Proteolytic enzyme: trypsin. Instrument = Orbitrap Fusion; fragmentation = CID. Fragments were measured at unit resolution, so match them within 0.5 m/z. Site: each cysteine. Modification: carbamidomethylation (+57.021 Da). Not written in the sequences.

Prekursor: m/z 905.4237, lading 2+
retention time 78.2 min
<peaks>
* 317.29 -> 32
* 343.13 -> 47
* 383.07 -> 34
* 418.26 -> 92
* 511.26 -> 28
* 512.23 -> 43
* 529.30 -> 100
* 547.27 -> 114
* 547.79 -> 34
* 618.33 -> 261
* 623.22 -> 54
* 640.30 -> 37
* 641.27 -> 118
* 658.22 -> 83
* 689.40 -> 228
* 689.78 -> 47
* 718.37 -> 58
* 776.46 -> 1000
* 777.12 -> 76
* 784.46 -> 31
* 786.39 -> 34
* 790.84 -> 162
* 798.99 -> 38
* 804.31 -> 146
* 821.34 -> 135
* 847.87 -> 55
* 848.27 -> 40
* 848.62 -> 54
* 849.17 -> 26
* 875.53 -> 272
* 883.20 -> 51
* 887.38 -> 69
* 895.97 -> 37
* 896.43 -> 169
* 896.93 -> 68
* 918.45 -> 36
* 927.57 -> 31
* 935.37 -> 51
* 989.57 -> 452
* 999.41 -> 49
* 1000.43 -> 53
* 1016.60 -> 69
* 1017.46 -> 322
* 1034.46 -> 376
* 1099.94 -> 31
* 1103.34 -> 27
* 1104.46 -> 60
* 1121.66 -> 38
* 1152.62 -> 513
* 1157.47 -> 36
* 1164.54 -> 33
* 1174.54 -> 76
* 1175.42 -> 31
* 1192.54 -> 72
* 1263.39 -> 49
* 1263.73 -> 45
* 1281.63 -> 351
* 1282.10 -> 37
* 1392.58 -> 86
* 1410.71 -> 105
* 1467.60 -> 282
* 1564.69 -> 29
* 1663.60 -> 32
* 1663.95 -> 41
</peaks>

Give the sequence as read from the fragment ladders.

For precursor m/z 905.4237 and charge 2+: neutral mass 1808.833 Da.

y ladder as read from the C-terminus, with water plus a proton (19.018) as the base:
y(n) 317.29: +298.27 = residues left unassigned
y(n) 418.26: +100.97 = T
y(n) 547.27: +129.01 = E
y(n) 618.33: +71.06 = A
y(n) 689.40: +71.07 = A
y(n) 776.46: +87.06 = S
y(n) 875.53: +99.07 = V
y(n) 989.57: +114.04 = N
y(n) 1152.62: +163.05 = Y
y(n) 1281.63: +129.01 = E
y(n) 1410.71: +129.08 = E
y(n) 1467.60: +56.89 = G
How far from the last y ion to MH+? 342.24 = perhaps R + W (order unknown)

Reading from the N-terminal end, the b series starts at a proton (1.007):
b(n) 343.13: +342.12 = perhaps R + W (order unknown)
b(n) 658.22: +315.09 = perhaps E + W (order unknown)
b(n) 821.34: +163.12 = Y
b(n) 935.37: +114.03 = N
b(n) 1034.46: +99.09 = V
b(n) 1192.54: +158.08 = perhaps A + S, or G + T (order unknown)
b(n) 1392.58: +200.04 = perhaps A + E, or L/I + S, or T + V (order unknown)
b(n) 1564.69: +172.11 = perhaps A + T, or D + G (order unknown)
From the last b ion to the whole peptide (MH+ - H2O): 227.14 = perhaps A + R, or K/Q + V, or L/I + N (order unknown)

Given the precursor mass, the b ion at 1564.69 and the y ion at 317.29 break bonds that are 71.13 apart: A

That gives [gap 342.12]GEEYNVSAAETA[gap 227.14]; these steps do not settle the rest.

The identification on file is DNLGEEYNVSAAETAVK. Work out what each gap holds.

Gap 342.12 -> DNL (342.154)
Gap 227.14 -> VK (227.163)
Calculated mass 1808.843 Da; observed 1808.833 Da.

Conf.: 99%
Annotation: 317.29 is y3, 418.26 is y4, 547.27 is y5, 618.33 is y6, 689.40 is y7, 776.46 is y8, 875.53 is y9, 989.57 is y10, 1152.62 is y11, 1281.63 is y12, 1410.71 is y13, 1467.60 is y14, 790.84 is y15^2, 847.87 is y16^2, 343.13 is b3, 658.22 is b6, 821.34 is b7, 935.37 is b8, 1034.46 is b9, 1192.54 is b11, 1392.58 is b13, 1564.69 is b15, 383.07 is b4-NH3, 511.26 is b5-H2O, 512.23 is b5-NH3, 640.30 is b6-H2O, 641.27 is b6-NH3, 804.31 is b7-NH3, 918.45 is b8-NH3, 1017.46 is b9-NH3, 1104.46 is b10-NH3, 1174.54 is b11-H2O, 1164.54 is a11, 529.30 is b5 or y5-H2O, 896.43 is p-H2O^2